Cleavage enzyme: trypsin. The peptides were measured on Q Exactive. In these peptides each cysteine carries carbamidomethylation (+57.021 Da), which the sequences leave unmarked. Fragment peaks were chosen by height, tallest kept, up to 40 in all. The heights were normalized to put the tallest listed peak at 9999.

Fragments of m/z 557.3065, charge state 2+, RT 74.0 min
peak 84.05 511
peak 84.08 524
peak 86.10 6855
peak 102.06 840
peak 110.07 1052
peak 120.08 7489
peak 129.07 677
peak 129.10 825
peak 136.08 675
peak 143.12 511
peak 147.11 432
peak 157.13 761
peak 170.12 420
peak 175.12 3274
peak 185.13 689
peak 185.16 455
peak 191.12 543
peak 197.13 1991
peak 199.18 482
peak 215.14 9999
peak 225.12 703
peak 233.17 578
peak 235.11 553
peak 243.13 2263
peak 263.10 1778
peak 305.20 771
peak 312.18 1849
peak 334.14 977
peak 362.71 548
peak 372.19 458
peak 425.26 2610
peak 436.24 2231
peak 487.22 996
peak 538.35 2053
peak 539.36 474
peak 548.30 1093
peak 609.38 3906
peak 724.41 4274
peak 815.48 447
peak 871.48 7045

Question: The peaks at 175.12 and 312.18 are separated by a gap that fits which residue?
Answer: Gap 137.06: histidine (H), residue mass 137.06.

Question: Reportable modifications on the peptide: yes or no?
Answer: The answer is no.

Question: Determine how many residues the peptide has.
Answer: The peptide has 9 residues.

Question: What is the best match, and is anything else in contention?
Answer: EIFDALLHR
Match confidence: confident

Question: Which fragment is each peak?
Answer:
y1 175.12
y2 312.18
y3 425.26
y4 538.35
y5 609.38
y5^2 305.20
y6 724.41
y6^2 362.71
y7 871.48
y7^2 436.24
b2 243.13
b2-H2O 225.12
b3-H2O 372.19
b4-H2O 487.22
a1 102.06
a2 215.14
prec-H2O^2 548.30
internal-AL-CO 157.13
internal-AL 185.13
internal-FD-CO 235.11
internal-FD 263.10
internal-FDA 334.14
immonium E-H2O 84.05
immonium L/I 86.10
immonium H 110.07
immonium F 120.08

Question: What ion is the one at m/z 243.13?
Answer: The ion observed at m/z 243.13 is b2. It represents the first 2 residues (EI), charge 1+.